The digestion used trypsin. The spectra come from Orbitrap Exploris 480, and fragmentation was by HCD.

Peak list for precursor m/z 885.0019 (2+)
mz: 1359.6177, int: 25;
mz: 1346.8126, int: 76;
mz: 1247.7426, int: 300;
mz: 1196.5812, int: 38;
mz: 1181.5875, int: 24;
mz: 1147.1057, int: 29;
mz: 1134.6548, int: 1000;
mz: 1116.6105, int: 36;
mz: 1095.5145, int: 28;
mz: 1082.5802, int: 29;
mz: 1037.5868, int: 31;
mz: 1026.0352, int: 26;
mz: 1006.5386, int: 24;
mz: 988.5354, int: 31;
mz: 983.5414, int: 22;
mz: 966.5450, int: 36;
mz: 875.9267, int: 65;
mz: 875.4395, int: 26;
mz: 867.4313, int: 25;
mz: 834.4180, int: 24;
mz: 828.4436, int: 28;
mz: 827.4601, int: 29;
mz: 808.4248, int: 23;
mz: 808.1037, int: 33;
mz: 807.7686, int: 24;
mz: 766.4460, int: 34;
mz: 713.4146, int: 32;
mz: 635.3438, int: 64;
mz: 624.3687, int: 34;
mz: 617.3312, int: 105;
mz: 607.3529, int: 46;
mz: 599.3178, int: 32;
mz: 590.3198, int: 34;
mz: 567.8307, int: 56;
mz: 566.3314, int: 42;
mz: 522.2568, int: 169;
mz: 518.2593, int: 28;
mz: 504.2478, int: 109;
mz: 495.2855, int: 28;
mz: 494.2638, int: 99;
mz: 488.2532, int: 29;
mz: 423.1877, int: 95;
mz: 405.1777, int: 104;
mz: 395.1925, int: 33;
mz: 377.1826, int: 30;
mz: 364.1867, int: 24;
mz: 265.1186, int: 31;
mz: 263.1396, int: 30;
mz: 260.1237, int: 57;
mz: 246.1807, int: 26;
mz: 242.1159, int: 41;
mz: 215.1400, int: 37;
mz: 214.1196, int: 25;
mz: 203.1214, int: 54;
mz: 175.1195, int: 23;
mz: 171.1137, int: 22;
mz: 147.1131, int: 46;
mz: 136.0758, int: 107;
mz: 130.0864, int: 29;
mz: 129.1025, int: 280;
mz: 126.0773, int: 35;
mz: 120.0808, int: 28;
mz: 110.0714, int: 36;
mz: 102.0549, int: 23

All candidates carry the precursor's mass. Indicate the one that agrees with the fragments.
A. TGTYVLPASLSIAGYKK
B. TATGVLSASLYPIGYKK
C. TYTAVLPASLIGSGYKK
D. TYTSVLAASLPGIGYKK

The answer is A, TGTYVLPASLSIAGYKK. b and y ions matched in the spectrum: 15 for A, 2 for B, 3 for C and 3 for D.

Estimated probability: 99%
Identified fragments: 129.10 y1-H2O, 130.09 y1-NH3, 136.08 imm. Y, 147.11 y1, 242.12 b3-H2O, 260.12 b3, 263.14 internal YV, 265.12 internal TY, 364.19 internal TYV, 395.19 a4, 405.18 b4-H2O, 423.19 b4, 494.26 a5, 495.29 y4, 504.25 b5-H2O, 522.26 b5, 566.33 y5, 567.83 y11++, 617.33 b6-H2O, 624.37 y12++, 635.34 b6, 766.45 y7, 966.55 y9, 1037.59 y10, 1134.65 y11, 1247.74 y12, 1346.81 y13